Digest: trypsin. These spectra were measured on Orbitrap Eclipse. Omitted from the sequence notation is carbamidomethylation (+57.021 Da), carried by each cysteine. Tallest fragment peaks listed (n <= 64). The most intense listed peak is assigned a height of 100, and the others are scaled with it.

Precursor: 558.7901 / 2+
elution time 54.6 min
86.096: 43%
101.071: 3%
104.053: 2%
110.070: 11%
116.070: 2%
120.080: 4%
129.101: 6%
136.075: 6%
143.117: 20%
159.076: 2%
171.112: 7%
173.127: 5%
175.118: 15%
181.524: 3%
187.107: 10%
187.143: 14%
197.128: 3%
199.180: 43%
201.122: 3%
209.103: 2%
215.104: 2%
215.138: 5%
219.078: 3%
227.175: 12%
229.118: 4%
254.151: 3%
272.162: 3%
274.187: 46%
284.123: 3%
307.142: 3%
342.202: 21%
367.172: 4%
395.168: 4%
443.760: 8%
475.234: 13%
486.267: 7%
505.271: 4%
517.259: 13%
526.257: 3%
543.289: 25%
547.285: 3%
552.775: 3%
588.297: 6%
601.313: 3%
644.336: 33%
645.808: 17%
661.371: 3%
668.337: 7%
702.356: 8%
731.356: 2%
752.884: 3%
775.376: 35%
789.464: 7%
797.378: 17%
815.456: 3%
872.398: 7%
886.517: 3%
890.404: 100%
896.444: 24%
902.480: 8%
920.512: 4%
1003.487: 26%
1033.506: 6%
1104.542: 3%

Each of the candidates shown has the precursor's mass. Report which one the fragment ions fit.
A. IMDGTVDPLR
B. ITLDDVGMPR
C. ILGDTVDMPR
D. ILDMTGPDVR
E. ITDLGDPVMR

The answer is ILDMTGPDVR, option D. b and y ions with a match: 2 for A, 3 for B, 4 for C, 10 for D and 3 for E.

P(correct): 0.99
Identified fragments: immonium L/I (86.10), immonium M (104.05), int TG (159.08), y(1) (175.12), int DV-28 (187.11), a(2) (199.18), int LD-28 (201.12), int DV (215.10), b(2) (227.18), int LD (229.12), y(2) (274.19), b(3) (342.20), y(4) (486.27), y(5)-17 (526.26), y(5) (543.29), y(6) (644.34), y(7) (775.38), y(8)-18 (872.40), y(8) (890.40), y(9) (1003.49)